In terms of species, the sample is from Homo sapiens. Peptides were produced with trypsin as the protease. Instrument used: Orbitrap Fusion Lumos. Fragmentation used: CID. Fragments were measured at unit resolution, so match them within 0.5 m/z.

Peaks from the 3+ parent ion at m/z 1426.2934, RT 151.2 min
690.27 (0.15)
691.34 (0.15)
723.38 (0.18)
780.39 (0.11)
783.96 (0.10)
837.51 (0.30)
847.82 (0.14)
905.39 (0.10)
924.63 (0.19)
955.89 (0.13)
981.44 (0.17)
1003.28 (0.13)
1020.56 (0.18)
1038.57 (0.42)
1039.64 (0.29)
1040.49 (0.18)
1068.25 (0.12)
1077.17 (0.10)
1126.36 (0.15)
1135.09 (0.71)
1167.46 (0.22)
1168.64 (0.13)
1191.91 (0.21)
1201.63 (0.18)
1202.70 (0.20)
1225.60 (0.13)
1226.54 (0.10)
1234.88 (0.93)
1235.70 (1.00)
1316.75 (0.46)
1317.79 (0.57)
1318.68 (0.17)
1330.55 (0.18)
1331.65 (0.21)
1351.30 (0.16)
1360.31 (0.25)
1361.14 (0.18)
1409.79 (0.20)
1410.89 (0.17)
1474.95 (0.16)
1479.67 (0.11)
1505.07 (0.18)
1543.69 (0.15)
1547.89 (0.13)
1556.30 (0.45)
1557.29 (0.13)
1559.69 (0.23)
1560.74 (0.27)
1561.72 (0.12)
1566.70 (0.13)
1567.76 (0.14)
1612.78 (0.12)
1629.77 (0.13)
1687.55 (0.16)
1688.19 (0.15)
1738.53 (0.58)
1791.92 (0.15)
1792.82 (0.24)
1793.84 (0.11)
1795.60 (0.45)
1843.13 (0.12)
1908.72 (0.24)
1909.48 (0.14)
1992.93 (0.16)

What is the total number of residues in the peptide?
It has 36 residues.

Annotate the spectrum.
690.27 b(6)+; 723.38 y(4)+; 780.39 y(5)+; 783.96 y(13)++; 837.51 y(6)+; 905.39 b(8)+; 924.63 y(7)+; 981.44 y(8)+; 1020.56 y(9)-H2O+ or b(9)+; 1038.57 y(9)+; 1039.64 y(9)+ isotope; 1077.17 y(18)++; 1167.46 b(10)+; 1168.64 b(10)+ isotope; 1201.63 y(10)+; 1225.60 y(21)-H2O++; 1234.88 y(21)++; 1316.75 y(11)+; 1330.55 b(11)+; 1479.67 y(12)+; 1559.69 b(13)+; 1560.74 b(13)+ isotope; 1566.70 y(13)+; 1567.76 y(13)+ isotope; 1792.82 b(15)-NH3+; 1793.84 b(15)-NH3+ isotope; 1992.93 b(17)-NH3+

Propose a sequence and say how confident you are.
[+42.0106]-SGFENLNTDFYQTSYSIDDQSQQSYDYGGSGGPYSK[+229.1629]
Assignment confidence: 99%

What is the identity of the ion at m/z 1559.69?
The ion b(13)+ accounts for m/z 1559.69: the first 13 residues (SGFENLNTDFYQT), charge 1+.